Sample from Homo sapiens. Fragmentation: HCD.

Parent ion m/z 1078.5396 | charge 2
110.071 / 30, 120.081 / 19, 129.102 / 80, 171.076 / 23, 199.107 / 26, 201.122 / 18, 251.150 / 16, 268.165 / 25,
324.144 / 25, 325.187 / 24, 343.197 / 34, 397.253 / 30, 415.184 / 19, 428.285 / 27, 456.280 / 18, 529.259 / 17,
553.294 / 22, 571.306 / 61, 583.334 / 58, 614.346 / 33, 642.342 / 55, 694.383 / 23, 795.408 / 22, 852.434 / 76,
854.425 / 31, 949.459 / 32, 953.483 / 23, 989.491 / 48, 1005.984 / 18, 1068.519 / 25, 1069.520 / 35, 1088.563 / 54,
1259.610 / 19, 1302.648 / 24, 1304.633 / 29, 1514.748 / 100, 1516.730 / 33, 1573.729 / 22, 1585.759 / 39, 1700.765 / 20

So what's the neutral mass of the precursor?
Neutral mass: 2155.065 Da; formula: (m/z − 1.00728) × 2.

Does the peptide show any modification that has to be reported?
Yes; deamidation on N5.

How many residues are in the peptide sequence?
Peptide length = 19 residues.

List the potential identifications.
KVDIN[Deamidated]APDVDVHGPDWHLK [very high, 99%]

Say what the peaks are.
110.071: imm H
129.102: y1-H2O
251.150: int HL
324.144: int WH
325.187: b3-H2O
343.197: b3
397.253: y3
415.184: int DIN[Deamidated]A
428.285: a4
456.280: b4
553.294: b5-H2O
571.306: b5
583.334: y4
614.346: a6
642.342: b6
795.408: y6
852.434: y7
854.425: b8
953.483: b9
989.491: y8
1005.984: y18-NH3^2
1068.519: b10
1069.520: prec-H2O^2
1088.563: y9
1302.648: y11
1304.633: b12
1514.748: y13
1573.729: b15
1585.759: y14